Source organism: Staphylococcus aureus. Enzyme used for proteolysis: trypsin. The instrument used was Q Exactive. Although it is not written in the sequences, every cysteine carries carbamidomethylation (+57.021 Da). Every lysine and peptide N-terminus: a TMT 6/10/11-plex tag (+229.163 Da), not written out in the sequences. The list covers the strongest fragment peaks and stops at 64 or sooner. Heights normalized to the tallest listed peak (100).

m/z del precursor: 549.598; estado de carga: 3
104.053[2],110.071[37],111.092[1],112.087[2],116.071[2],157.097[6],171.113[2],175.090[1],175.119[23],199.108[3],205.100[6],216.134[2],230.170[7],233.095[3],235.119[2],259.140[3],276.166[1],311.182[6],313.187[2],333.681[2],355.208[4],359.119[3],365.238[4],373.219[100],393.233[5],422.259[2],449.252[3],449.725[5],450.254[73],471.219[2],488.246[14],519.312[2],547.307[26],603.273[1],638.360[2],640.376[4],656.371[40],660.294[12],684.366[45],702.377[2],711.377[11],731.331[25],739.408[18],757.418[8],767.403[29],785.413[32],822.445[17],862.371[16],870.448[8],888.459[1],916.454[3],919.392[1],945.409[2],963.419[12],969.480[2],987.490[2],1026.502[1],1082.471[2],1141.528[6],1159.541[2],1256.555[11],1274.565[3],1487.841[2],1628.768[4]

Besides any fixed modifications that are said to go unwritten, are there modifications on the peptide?
None to report.

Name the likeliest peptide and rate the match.
YGPHTMAGDDPTR, probability 0.99

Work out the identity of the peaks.
immonium M (104.05), immonium H (110.07), immonium R-NH3 (112.09), internal PT-CO (171.11), y1 (175.12), internal PT (199.11), internal TM-CO (205.10), whole tag (230.17), internal TM (233.10), internal PH (235.12), y2-NH3 (259.14), y2 (276.17), b4-H2O++ (333.68), y3-H2O (355.21), internal AGDD (359.12), a1 (365.24), y3 (373.22), b1 (393.23), a2 (422.26), b6-H2O++ (449.73), b2 (450.25), y4-NH3 (471.22), y4 (488.25), a3 (519.31), b3 (547.31), y5 (603.27), a4 (656.37), y6 (660.29), b4 (684.37), y7 (731.33), a5 (757.42), b5-H2O (767.40), b5 (785.41), y8 (862.37), a6 (888.46), b6 (916.45), y9-H2O (945.41), y9 (963.42), b7-H2O (969.48), b7 (987.49), b8-H2O (1026.50), y10-H2O (1082.47), b9-H2O (1141.53), b9 (1159.54), b10-H2O (1256.56), b10 (1274.57)

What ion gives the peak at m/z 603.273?
What appears at m/z 603.273 is y5, namely the last 5 residues (DDPTR), charge 1+.

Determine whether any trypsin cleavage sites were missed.
None present.

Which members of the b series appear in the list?
b1, b2, b3, b4, b5, b6, b7, b9 and b10.

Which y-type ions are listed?
y1, y2, y3, y4, y5, y6, y7, y8 and y9.